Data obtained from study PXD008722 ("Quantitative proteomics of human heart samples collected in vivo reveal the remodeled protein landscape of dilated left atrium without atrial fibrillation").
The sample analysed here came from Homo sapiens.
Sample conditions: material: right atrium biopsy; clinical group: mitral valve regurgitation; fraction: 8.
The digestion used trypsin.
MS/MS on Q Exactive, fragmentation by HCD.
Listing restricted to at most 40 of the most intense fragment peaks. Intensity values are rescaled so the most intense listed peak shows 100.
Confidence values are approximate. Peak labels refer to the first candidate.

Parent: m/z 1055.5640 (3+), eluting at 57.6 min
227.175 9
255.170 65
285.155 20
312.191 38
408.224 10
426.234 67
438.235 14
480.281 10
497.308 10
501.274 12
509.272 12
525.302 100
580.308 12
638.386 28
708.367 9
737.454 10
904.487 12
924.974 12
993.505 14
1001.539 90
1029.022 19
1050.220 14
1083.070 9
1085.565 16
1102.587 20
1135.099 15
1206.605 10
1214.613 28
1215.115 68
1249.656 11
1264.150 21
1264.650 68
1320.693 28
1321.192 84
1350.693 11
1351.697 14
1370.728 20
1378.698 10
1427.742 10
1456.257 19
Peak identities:
y(3): 438.235
y(4): 509.272
y(5): 580.308
y(6): 708.367
y(8): 904.487
y(9): 1001.539
y(9)^2: 501.274
y(10): 1102.587
y(11): 1249.656
y(12): 1378.698
y(21)^2: 1214.613
y(22)^2: 1264.150
y(23)^2: 1320.693
b(2): 255.170
b(3): 312.191
b(4): 426.234
b(5): 525.302
b(6): 638.386
b(7): 737.454
y(10)-NH3: 1085.565
b(4)-H2O: 408.224
a(2): 227.175
a(5): 497.308
internal LGN: 285.155
y(21)^2 isotope: 1215.115
y(23)^2 isotope: 1321.192
Likeliest peptide: (+27.99)-LLGNVLVC(+57.02)VLAHHFGKEFTPPVQAAYQK 90%
PTMs: formylation on the N-terminus and carbamidomethylation on C8 | Molecular formula: C147H226N38O38S | Cleavages seen: 15 of 27 | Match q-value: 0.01 | Protein: Hemoglobin subunit beta (HBB, P68871) | Protein positions: 106-133 | Protein's organism: Homo sapiens | Measured neutral mass: 3163.670 Da | Residues whose order the peaks leave open: L1-L2, C8-K16, P21-V22, Y26-K28